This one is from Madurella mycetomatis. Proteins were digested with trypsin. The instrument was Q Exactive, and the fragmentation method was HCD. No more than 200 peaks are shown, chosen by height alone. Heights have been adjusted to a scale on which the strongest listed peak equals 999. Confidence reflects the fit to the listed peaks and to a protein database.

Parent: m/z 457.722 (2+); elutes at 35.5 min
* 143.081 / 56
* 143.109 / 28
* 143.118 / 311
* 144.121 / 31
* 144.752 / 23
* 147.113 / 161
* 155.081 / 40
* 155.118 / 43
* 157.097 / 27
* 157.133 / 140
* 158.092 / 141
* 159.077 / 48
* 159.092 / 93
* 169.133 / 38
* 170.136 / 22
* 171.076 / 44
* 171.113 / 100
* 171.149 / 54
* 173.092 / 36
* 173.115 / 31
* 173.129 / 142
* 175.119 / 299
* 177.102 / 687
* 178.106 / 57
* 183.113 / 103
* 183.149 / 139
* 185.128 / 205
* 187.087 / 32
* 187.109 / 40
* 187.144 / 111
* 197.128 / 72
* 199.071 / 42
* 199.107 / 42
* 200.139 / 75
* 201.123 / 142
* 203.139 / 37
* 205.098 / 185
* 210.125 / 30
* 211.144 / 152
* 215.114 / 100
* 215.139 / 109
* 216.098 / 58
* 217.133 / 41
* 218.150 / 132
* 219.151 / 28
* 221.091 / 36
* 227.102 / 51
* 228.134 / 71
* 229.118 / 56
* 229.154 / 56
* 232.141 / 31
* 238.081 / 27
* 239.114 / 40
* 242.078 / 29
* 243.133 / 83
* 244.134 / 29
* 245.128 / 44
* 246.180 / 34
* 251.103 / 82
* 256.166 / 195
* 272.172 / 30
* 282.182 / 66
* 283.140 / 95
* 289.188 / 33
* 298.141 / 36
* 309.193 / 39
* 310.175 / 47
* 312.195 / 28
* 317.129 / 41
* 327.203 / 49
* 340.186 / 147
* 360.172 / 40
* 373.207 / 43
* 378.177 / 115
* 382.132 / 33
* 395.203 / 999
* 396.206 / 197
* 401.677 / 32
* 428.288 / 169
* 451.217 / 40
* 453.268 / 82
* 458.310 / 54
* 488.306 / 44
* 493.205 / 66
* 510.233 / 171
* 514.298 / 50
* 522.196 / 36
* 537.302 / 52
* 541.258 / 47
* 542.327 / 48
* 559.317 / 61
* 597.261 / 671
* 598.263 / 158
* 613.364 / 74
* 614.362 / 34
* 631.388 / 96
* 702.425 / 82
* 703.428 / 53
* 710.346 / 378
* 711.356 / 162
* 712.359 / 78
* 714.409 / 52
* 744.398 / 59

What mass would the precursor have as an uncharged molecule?
It comes to 913.429 Da, via (m/z − 1.00728) × 2.

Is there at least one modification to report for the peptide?
None.

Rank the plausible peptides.
GFLSDYGR
Confidence: 0.99

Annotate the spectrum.
158.092 y1-NH3
173.129 internal LS-CO
175.119 y1
177.102 a2
178.106 a2 isotope
183.113 internal LS-H2O
187.087 b2-H2O
201.123 internal LS
205.098 b2
215.114 y2-NH3
221.091 internal YG
232.141 y2
378.177 y3-NH3
395.203 y3
396.206 y3 isotope
493.205 y4-NH3
510.233 y4
597.261 y5
598.263 y5 isotope
710.346 y6
711.356 y6 isotope
712.359 y6 2nd isotope

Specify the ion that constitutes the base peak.
At m/z 395.203 the ion is y3, which denotes the last 3 residues (YGR), charge 1+.

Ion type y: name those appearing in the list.
y1, y2, y3, y4, y5 and y6.